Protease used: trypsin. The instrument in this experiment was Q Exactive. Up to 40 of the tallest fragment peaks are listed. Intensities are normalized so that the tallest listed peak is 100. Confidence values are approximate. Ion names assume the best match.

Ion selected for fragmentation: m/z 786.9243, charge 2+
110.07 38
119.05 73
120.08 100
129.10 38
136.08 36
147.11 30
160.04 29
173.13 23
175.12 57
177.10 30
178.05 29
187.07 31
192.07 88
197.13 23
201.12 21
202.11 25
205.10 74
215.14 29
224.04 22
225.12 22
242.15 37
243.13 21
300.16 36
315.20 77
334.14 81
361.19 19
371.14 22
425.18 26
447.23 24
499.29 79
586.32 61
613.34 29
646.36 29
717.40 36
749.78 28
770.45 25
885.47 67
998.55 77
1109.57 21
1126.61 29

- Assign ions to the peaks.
  imm. F = 120.08, b3 = 334.14, y5 = 499.29, y3 = 315.20, y10 = 998.55, b2 = 205.10, y9 = 885.47, y6 = 586.32, y1-18 = 129.10, int LQ = 242.15, int GEL = 300.16, int GE = 187.07, a2 = 177.10, y1 = 147.11, int EL-28 = 215.14, y11 = 1126.61, y8 = 770.45, int EL-18 = 225.12, int EL = 243.13, y2-17 = 201.12

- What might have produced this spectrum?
  1. FGELQLDALSPSPAK - 99%

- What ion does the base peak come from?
  The ion observed at m/z 120.08 is imm. F. It represents the immonium ion of phenylalanine.

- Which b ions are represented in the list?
  b2 and b3.

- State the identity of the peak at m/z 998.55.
  At m/z 998.55 the ion is y10, which denotes the last 10 residues (LDALSPSPAK), charge 1+.

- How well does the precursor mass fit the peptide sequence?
  The theoretical m/z is 786.9170, which gives an error of +9.2 ppm.